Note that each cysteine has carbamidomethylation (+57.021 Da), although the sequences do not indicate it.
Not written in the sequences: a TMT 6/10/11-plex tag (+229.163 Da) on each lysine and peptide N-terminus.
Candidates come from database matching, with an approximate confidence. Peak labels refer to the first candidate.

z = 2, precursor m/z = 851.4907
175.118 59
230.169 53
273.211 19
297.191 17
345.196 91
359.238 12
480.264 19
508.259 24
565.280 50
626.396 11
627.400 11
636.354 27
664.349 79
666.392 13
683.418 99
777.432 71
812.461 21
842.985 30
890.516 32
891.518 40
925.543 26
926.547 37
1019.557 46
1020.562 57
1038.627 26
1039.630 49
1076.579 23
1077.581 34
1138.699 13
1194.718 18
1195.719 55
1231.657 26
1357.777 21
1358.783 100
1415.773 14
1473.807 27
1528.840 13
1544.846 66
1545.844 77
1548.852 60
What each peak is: y7 (683.42) | b1 (345.20) | b4 (664.35) | b5 (777.43) | y1 (175.12) | b7 M+1 (1020.56) | whole tag (230.17) | b3 (565.28) | b7 (1019.56) | b6 (890.52) | a4 (636.35) | y9 (925.54) | y10 (1038.63) | b2 (508.26) | b8 (1076.58) | y8 (812.46) | y13 (1357.78) | a2 (480.26) | y12 (1194.72) | y7-17 (666.39) | y3 (359.24) | y6 (626.40)
Ranked matches: {"DYGVLLEGPGIALR": "very high, 99%"}
PTMs: only the fixed ones
Calculated mass: 1700.9664 Da
Error: +0.3 ppm
Protein match: Thioredoxin-dependent peroxide reductase, mitochondrial (PRDX3, A0ABI7WRS3)
Location: 172-185
Species: Felis catus
Precursor neutral mass: 1700.967 Da
Order taken from the database: P9-I11, A12-L13

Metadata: Organism: Felis catus. Sample details: material: kidney cortex. Proteolysis was carried out with trypsin. Note that the instrument was Orbitrap Fusion Lumos.